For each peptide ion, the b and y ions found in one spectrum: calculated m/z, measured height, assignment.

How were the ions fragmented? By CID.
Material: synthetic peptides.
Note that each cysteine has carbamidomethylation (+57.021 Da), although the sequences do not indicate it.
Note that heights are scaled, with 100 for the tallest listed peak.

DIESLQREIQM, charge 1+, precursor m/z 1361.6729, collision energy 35
391.201	1	y3
445.193	1	b4
520.244	1	y4
558.277	1	b5
676.345	2	y5
686.336	1	b6
804.403	1	y6
842.437	5	b7
917.487	2	y7
971.479	5	b8
1004.519	41	y8
1084.563	3	b9
1133.562	3	y9
1212.622	13	b10
1246.646	100	y10

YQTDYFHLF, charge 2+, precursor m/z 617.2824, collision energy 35
279.170	3	y2
282.152	1	y4 2+
292.129	41	b2
393.177	6	b3
416.229	8	y3
421.198	1	y6 2+
471.721	1	y7 2+
478.201	4	b7 2+
508.204	6	b4
534.743	22	b8 2+
535.751	8	y8 2+
563.298	10	y4
671.267	4	b5
726.361	12	y5
818.336	4	b6
841.388	15	y6
942.436	100	y7
955.394	5	b7
1068.479	3	b8
1070.494	1	y8

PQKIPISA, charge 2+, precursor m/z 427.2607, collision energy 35
177.087	51	y2
226.119	33	b2
234.152	1	b4 2+
282.679	23	b5 2+
290.171	3	y3
339.221	100	b6 2+
354.214	18	b3
378.734	1	y7 2+
382.737	62	b7 2+
387.224	62	y4
467.298	59	b4
500.308	15	y5
564.350	7	b5
628.403	69	y6
677.434	74	b6
756.461	27	y7
764.466	1	b7

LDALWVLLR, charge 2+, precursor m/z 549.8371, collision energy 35
175.119	6	y1
229.118	15	b2
288.203	29	y2
300.155	31	b3
343.721	1	y5 2+
400.263	1	y6 2+
401.287	26	y3
413.239	27	b4
435.782	3	y7 2+
500.355	57	y4
599.319	28	b5
686.435	100	y5
698.387	17	b6
799.519	16	y6
811.471	23	b7
870.556	27	y7
924.555	11	b8
985.583	3	y8

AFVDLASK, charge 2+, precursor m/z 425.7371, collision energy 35
147.113	1	y1
209.637	1	y4 2+
219.113	56	b2
234.145	5	y2
305.182	4	y3
318.181	13	b3
418.266	3	y4
433.208	2	b4
533.293	41	y5
546.292	2	b5
617.329	4	b6
632.361	100	y6
704.361	1	b7
779.430	3	y7

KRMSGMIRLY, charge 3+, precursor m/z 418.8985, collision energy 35
143.105	1	b2 2+
182.081	10	y1
208.626	1	b3 2+
226.137	1	y3 2+
252.142	1	b4 2+
280.652	1	b5 2+
282.679	10	y4 2+
285.203	1	b2
295.165	6	y2
346.173	7	b6 2+
348.199	6	y5 2+
376.710	2	y6 2+
402.715	4	b7 2+
416.244	1	b3
420.226	1	y7 2+
451.266	39	y3
480.765	5	b8 2+
503.276	1	b4
537.307	10	b9 2+
560.297	2	b5
564.350	100	y4
691.338	2	b6
695.391	7	y5
752.412	4	y6
804.422	1	b7
839.444	1	y7
970.485	1	y8

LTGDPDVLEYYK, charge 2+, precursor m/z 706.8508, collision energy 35
215.139	7	b2
272.160	3	b3
310.176	3	y2
387.187	37	b4
465.234	3	y7 2+
473.239	24	y3
484.240	2	b5
513.761	15	y8 2+
571.274	6	y9 2+
599.267	12	b6
602.282	18	y4
650.309	33	y11 2+
698.336	60	b7
715.366	9	y5
811.420	9	b8
814.435	15	y6
929.461	3	y7
940.462	26	b9
1026.514	100	y8
1103.526	7	b10
1141.541	6	y9
1198.563	49	y10
1266.589	6	b11
1299.610	5	y11

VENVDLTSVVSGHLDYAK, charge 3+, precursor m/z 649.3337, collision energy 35
191.110	1	y3 2+
218.150	1	y2
229.118	6	b2
248.624	1	y4 2+
305.166	1	y5 2+
343.161	13	b3
381.213	12	y3
402.206	4	y7 2+
442.230	6	b4
445.722	2	y8 2+
495.256	9	y9 2+
496.240	6	y4
544.790	37	y10 2+
557.257	12	b5
588.306	42	y11 2+
609.324	4	y5
669.338	1	b13 2+
670.341	3	b6
695.372	9	y13 2+
746.383	6	y6
752.886	32	y14 2+
771.388	25	b7
783.394	13	b15 2+
802.420	13	y15 2+
803.405	10	y7
858.420	44	b8
859.441	100	y16 2+
890.437	4	y8
900.444	11	b17 2+
957.489	4	b9
989.505	5	y9
1056.557	16	b10
1088.573	4	y10
1143.589	1	b11
1175.605	2	y11
1200.611	1	b12
1276.653	1	y12
1337.670	1	b13
1389.737	1	y13
1450.754	1	b14

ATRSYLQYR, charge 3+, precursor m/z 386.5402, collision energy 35
165.100	1	b3 2+
169.595	1	y2 2+
173.092	2	b2
175.119	3	y1
233.624	9	y3 2+
290.148	30	b5 2+
290.166	30	y4 2+
329.193	6	b3
338.182	82	y2
346.690	41	b6 2+
371.698	2	y5 2+
410.719	16	b7 2+
415.214	1	y6 2+
416.225	2	b4
466.241	100	y3
492.251	2	b8 2+
493.264	13	y7 2+
543.788	14	y8 2+
579.289	39	b5
579.325	39	y4
692.373	10	b6
742.388	1	y5
820.431	1	b7
829.420	1	y6

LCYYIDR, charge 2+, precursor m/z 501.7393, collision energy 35
175.119	1	y1
274.122	27	b2
290.146	3	y2
365.182	1	y5 2+
403.230	6	y3
437.185	7	b3
445.197	11	y6 2+
566.293	19	y4
600.249	2	b4
713.333	2	b5
729.357	100	y5
828.360	2	b6
889.387	6	y6

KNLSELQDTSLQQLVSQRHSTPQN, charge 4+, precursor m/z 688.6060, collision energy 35
222.134	1	b4 2+
243.145	3	b2
261.119	2	y2
280.475	1	y7 3+
323.162	1	y8 3+
342.159	4	y6 2+
343.198	6	b6 2+
352.172	1	y9 3+
356.229	9	b3
358.172	13	y3
385.195	2	y10 3+
407.227	21	b7 2+
420.210	1	y7 2+
443.261	6	b4
459.220	6	y4
464.740	12	b8 2+
465.576	4	y12 3+
484.239	8	y8 2+
508.262	6	y13 3+
515.264	31	b9 2+
527.755	16	y9 2+
545.957	10	y14 3+
546.252	10	y5
558.780	11	b10 2+
572.304	43	b5
577.289	12	y10 2+
608.650	18	y16 3+
615.322	22	b11 2+
633.831	18	y11 2+
646.992	20	y17 3+
679.352	75	b12 2+
683.311	1	y6
697.860	10	y12 2+
727.373	12	y19 3+
743.381	7	b13 2+
761.890	62	y13 2+
765.068	6	b20 3+
770.388	4	y20 3+
799.398	64	y21 3+
813.446	18	b7
818.432	67	y14 2+
831.102	25	b22 3+
837.093	15	y22 3+
839.412	12	y7
849.457	18	b15 2+
861.948	74	y15 2+
875.107	26	y23 3+
912.472	42	y16 2+
928.473	11	b8
957.002	6	b17 2+
967.470	28	y8
969.985	100	y17 2+
1029.521	4	b9
1034.014	9	y18 2+
1035.053	3	b18 2+
1054.502	1	y9
1090.556	3	y19 2+
1116.553	4	b10
1153.571	1	y10
1197.622	1	b21 2+
1229.637	1	b11
1246.149	2	b22 2+
1266.655	1	y11
1357.696	1	b12
1394.714	1	y12

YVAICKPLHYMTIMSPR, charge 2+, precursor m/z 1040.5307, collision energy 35
334.176	2	b3
359.204	1	y3
447.260	1	b4
473.265	1	b8 2+
490.244	2	y4
568.273	1	y9 2+
603.328	2	y5
607.291	2	b5
623.326	1	b10 2+
624.815	1	y10 2+
673.341	2	y11 2+
704.376	4	y6
735.386	2	b6
737.389	4	y12 2+
739.370	1	b12 2+
817.404	7	y13 2+
832.439	1	b7
835.416	7	y7
861.432	1	b14 2+
873.946	9	y14 2+
904.948	1	b15 2+
909.465	14	y15 2+
945.523	2	b8
953.475	1	b16 2+
958.999	2	y16 2+
998.480	13	y8
1082.582	6	b9
1135.539	12	y9
1245.645	5	b10
1248.623	3	y10
1345.676	100	y11
1376.685	4	b11
1473.771	14	y12
1477.733	1	b12
1590.817	4	b13
1633.801	14	y13
1721.858	3	b14
1746.885	1	y14
1808.890	2	b15
1817.922	1	y15
1905.942	1	b16

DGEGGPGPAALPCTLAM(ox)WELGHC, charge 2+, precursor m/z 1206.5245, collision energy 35
359.120	1	b4
373.129	1	y3
416.141	1	b5
486.213	3	y4
513.194	1	b6
570.215	1	b7
615.255	2	y5
667.268	1	b8
697.289	1	y11 2+
738.305	2	b9
801.335	6	y6
802.357	3	y13 2+
809.342	8	b10
837.875	1	y14 2+
873.394	1	y15 2+
922.427	35	b11
948.370	6	y7
950.431	1	y17 2+
998.958	35	y18 2+
1019.407	13	y8
1019.479	13	b12
1055.979	15	y20 2+
1117.504	5	b22 2+
1120.500	1	y21 2+
1132.491	3	y9
1149.011	6	y22 2+
1179.510	1	b13
1233.539	3	y10
1280.558	1	b14
1393.570	5	y11
1393.642	5	b15
1464.679	3	b16
1490.623	100	y12
1603.707	18	y13
1611.714	3	b17
1674.744	7	y14
1745.781	1	y15
1797.793	2	b18
1842.834	3	y16
1899.855	1	y17
1926.836	1	b19
1996.908	1	y18

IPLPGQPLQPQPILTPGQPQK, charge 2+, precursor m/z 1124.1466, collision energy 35
324.228	1	b3
372.224	14	y3
421.281	1	b4
478.302	1	b5
500.283	2	y4
557.304	1	y5
606.361	20	b6
652.372	4	y12 2+
654.357	49	y6
703.414	3	b7
716.401	2	y13 2+
755.405	25	y7
816.498	8	b8
821.470	11	y15 2+
868.489	12	y8
885.499	4	y16 2+
944.556	46	b9
962.536	53	y18 2+
981.573	4	y9
1019.078	17	y19 2+
1041.609	5	b10
1067.605	13	y20 2+
1078.625	30	y10
1169.668	20	b11
1206.684	2	y11
1266.720	2	b12
1303.737	100	y12
1379.805	11	b13
1431.795	5	y13
1492.889	26	b14
1544.880	2	y14
1593.936	34	b15
1641.932	52	y15
1690.989	1	b16
1748.010	1	b17
1769.991	1	y16
1876.069	11	b18
1924.065	3	y18